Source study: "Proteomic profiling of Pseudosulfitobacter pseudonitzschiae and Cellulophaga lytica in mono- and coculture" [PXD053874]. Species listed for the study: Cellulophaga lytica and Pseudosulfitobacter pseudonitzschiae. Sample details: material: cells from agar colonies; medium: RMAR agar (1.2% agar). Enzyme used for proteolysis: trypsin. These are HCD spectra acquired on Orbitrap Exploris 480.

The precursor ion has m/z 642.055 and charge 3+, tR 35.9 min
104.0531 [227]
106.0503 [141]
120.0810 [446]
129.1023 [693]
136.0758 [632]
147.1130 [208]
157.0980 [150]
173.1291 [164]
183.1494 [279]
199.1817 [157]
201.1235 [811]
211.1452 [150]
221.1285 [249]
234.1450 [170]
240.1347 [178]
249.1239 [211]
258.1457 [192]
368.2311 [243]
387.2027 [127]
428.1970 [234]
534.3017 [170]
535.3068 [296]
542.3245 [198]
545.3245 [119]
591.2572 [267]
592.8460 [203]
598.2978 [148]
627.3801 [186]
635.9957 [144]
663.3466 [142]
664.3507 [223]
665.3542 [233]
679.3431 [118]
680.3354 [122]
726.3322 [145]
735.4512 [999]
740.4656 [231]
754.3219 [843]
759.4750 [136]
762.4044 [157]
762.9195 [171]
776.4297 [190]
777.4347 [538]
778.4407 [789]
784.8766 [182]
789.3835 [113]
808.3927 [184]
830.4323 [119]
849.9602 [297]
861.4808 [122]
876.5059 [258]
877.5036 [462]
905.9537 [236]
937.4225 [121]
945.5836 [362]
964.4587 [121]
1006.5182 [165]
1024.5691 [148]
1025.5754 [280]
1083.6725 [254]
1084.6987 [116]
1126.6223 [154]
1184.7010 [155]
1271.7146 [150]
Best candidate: KGITLNIPLLEEKLNTK, probability 90%
PTMs: none
Chemical formula: C87H154N22O26
Explained intensity: 13%
Protein: Ferrous iron transport protein B (Celly_1633, F0RAB3)
Protein positions: 130-146
Taxon: Cellulophaga lytica
Stretches of unproven order: K1-N6, P8-L10, E11-T16
Peak identities: {"y1-H2O": 129.1023, "y1": 147.1130, "y9-H2O^2": 535.3068, "y10^2": 592.8460, "b6": 627.3801, "b7": 740.4656, "y7": 861.4808, "y10": 1184.7010}